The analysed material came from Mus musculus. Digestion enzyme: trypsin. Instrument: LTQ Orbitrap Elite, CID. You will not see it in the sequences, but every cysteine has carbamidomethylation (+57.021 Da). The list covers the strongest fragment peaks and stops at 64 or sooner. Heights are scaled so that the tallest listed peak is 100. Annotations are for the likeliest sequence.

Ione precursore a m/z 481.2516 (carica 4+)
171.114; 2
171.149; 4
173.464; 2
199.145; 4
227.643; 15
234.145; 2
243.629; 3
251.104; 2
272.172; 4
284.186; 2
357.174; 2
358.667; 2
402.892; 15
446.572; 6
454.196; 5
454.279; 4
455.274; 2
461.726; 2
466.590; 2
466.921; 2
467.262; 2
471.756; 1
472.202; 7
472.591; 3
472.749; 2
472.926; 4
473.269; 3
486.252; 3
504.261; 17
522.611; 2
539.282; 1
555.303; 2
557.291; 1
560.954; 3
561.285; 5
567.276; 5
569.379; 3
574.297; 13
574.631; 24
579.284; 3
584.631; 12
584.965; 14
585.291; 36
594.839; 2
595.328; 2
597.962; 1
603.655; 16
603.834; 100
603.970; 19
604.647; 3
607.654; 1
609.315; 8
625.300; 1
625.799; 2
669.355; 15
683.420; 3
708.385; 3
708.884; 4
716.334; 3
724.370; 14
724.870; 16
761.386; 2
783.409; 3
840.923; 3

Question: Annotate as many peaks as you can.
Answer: 284.186 (y5^2+); 555.303 (y9^2+); 603.834 (y10^2+); 402.892 (y10^3+); 669.355 (y11^2+); 446.572 (y11^3+); 783.409 (y13^2+); 522.611 (y13^3+); 840.923 (y14^2+); 560.954 (y14^3+); 584.631 (y15^3+); 171.114 (b2); 357.174 (b4); 472.202 (b5); 585.291 (b6); 716.334 (b7); 594.839 (y10-18^2+); 595.328 (y10-17^2+); 454.196 (b5-18); 567.276 (b6-18); 557.291 (a6); 561.285 (y14^3+ iso1); 584.965 (y15^3+ iso1)

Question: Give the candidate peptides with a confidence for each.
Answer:
1. LGADDIMPERQEGHLLK | 0.99